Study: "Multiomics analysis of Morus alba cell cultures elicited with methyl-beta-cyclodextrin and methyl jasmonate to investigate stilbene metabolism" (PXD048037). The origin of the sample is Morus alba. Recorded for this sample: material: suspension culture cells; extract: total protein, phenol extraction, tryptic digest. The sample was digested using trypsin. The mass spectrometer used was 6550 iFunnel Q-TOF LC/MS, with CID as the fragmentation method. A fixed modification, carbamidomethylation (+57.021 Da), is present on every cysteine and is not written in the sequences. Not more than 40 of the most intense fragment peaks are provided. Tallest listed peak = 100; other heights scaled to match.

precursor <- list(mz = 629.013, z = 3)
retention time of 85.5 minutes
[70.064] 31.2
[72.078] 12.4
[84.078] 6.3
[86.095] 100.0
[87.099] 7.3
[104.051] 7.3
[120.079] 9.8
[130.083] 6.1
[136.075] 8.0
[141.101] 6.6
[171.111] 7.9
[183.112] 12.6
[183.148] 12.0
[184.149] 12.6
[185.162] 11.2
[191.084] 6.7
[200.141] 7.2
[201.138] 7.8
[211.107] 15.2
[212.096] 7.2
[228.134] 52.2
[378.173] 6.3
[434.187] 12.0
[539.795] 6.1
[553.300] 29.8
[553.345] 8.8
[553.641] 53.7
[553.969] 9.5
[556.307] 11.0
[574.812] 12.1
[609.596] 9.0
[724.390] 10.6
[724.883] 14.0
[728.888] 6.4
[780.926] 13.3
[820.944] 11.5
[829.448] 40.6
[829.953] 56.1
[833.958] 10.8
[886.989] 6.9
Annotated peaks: 86.095 immonium L/I; 829.953 y15++ isotope; 228.134 b2+; 829.448 y15++; 70.064 immonium P; 211.107 b2-NH3+; 780.926 y14++; 574.812 y10++; 820.944 y15-NH3++; 724.390 y13++; 120.079 immonium F; 87.099 immonium L/I isotope; 200.141 a2+
Rank 1: INPLADIGIDFDAINRK
Match confidence: 0.90
Alternatives: n/a
PTMs: none | Molecular formula: C84H137N23O26 | Monoisotopic mass: 1884.0105 Da | Share of listed intensity explained: 54% | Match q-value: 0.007 | Source protein: ENTH domain-containing protein (L484_024722, W9R4X1) | Order not fixed by the main ion series: I1-N2, A5-I7, G8-K17